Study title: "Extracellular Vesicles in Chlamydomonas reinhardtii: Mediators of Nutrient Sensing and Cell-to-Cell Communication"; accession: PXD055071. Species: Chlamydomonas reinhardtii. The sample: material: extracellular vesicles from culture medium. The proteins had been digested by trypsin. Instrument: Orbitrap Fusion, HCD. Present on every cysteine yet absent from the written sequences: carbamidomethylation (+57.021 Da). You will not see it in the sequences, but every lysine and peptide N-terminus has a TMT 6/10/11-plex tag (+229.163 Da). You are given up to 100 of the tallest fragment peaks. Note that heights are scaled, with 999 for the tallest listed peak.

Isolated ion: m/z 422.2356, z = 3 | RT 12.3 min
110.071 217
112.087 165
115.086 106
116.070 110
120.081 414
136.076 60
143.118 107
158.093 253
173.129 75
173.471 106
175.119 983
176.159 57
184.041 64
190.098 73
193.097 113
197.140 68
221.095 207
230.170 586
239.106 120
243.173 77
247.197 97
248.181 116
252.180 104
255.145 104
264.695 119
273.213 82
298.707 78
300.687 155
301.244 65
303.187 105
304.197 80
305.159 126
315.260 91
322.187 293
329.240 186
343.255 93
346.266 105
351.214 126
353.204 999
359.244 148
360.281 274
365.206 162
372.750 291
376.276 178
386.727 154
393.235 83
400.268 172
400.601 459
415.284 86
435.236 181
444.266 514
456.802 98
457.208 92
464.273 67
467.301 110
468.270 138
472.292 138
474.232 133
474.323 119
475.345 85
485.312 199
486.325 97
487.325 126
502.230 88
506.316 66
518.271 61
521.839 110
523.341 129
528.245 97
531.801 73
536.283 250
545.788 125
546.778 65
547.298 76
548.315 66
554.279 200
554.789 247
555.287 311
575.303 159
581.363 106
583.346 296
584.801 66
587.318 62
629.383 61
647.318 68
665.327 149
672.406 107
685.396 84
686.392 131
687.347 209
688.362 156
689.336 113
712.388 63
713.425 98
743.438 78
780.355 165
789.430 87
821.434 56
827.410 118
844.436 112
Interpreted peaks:
m/z 175.12: y1+ +R
m/z 322.19: y2+ +F
m/z 536.28: y4+ +DV
m/z 665.33: y5+ +E
m/z 780.36: y6+ +D
m/z 329.24: b1+ +V
m/z 243.17: b2++ +R
m/z 300.69: b3++ +D
m/z 365.21: b4++ +E
m/z 844.44: b5+ +D
m/z 545.79: b7++ +VF
m/z 158.09: y1-NH3+
m/z 305.16: y2-NH3+
m/z 518.27: y4-H2O+
m/z 647.32: y5-H2O+
m/z 583.35: b3-NH3+
m/z 712.39: b4-NH3+
m/z 827.41: b5-NH3+
m/z 301.24: a1+
m/z 112.09: imm. R-NH3
m/z 120.08: imm. F
m/z 230.17: cleaved tag
Top candidate: VRDEDVFR
Posterior probability: 99%
Modified residues: only the fixed ones | Elemental formula: C52[13C]4H90N15[15N]O17 | Monoisotopic mass: 1263.6774 Da | Share of listed intensity explained: 31% | Cleavages seen: 7 of 7 | Measured neutral mass: 1263.685 Da